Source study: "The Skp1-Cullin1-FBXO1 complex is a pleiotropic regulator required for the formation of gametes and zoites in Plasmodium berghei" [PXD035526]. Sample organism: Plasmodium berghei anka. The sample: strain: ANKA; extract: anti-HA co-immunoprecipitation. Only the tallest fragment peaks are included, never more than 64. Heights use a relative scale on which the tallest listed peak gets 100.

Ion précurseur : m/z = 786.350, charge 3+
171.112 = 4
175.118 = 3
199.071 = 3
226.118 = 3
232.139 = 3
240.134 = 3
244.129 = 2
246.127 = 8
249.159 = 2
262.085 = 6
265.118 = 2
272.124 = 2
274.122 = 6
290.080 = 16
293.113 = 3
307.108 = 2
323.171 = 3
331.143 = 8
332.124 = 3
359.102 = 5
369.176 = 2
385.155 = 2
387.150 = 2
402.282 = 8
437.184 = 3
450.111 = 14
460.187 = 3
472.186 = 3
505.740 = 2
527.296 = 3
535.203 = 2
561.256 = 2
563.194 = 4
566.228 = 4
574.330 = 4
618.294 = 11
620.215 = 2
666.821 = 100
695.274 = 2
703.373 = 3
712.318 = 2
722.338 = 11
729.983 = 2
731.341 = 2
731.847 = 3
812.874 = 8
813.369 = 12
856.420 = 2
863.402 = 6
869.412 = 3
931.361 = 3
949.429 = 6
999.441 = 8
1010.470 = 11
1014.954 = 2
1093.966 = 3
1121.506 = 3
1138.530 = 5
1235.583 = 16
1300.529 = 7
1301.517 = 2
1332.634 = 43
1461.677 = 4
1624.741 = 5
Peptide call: AVC[Carbamidomethyl]EC[Carbamidomethyl]IYEPPQFC[Carbamidomethyl]EGDKVR
Estimated probability: 0.99
Modified residues: carbamidomethylation on C3, carbamidomethylation on C5 and carbamidomethylation on C13 | Chemical formula: C100H153N27O33S3 | Bond coverage: 15 of 18 | Observed mass: 2356.028 Da | Residues the ladder does not order: A1-V2, G15-D16, K17-V18
Fragment annotation:
171.112 → b2
175.118 → y1
226.118 → internal-PQ
244.129 → internal-DK
246.127 → internal-C[Carbamidomethyl]I-CO
262.085 → internal-C[Carbamidomethyl]E-CO
265.118 → internal-YE-CO
274.122 → internal-C[Carbamidomethyl]I
290.080 → internal-C[Carbamidomethyl]E
293.113 → internal-YE
323.171 → internal-PPQ
331.143 → b3
402.282 → y3
437.184 → internal-C[Carbamidomethyl]IY
450.111 → internal-C[Carbamidomethyl]EC[Carbamidomethyl]
460.187 → b4
505.740 → y8²⁺
561.256 → y9-NH3²⁺
563.194 → internal-C[Carbamidomethyl]EC[Carbamidomethyl]I
566.228 → internal-EC[Carbamidomethyl]IY
574.330 → y5
618.294 → y10²⁺
620.215 → b5
666.821 → y11²⁺
703.373 → y6
722.338 → y12-H2O²⁺
731.341 → y12²⁺
731.847 → y12²⁺ 13C
812.874 → y13²⁺
813.369 → y13²⁺ 13C
863.402 → y7
869.412 → y14²⁺
949.429 → y15²⁺
1010.470 → y8
1093.966 → y17²⁺
1121.506 → y9-NH3
1138.530 → y9
1235.583 → y10
1332.634 → y11
1461.677 → y12
1624.741 → y13